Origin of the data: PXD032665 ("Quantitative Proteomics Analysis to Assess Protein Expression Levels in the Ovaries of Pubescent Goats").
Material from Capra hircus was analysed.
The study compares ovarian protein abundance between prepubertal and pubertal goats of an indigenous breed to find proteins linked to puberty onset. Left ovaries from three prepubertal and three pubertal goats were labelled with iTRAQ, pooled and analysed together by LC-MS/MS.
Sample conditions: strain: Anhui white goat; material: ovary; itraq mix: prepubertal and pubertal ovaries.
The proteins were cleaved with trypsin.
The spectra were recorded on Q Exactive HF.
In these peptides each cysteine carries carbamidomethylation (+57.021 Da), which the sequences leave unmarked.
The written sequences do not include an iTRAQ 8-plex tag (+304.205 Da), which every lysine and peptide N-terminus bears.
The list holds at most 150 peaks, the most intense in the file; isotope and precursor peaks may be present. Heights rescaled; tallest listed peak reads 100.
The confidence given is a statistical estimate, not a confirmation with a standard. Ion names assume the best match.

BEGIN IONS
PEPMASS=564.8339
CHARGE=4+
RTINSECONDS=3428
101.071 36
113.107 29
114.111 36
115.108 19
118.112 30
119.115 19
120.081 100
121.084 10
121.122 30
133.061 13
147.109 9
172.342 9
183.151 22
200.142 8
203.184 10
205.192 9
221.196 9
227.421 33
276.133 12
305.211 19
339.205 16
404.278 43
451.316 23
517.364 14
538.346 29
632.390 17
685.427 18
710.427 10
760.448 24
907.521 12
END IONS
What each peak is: 404.28 [b1], 114.11 [reporter], 101.07 [Q immonium], 118.11 [reporter], 121.12 [reporter], 538.35 [y2], 113.11 [reporter], 760.45 [b4], 451.32 [y1], 119.12 [reporter], 305.21 [cleaved tag], 115.11 [reporter], 685.43 [y3], 632.39 [b3], 517.36 [b2], 907.52 [b5], 276.13 [QF internal]
First choice: VLDQFQVVPLQFSK [confident, 99%]
Mods: only the fixed ones; Share of listed intensity explained: 61%; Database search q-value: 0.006; Observed mass: 2255.306 Da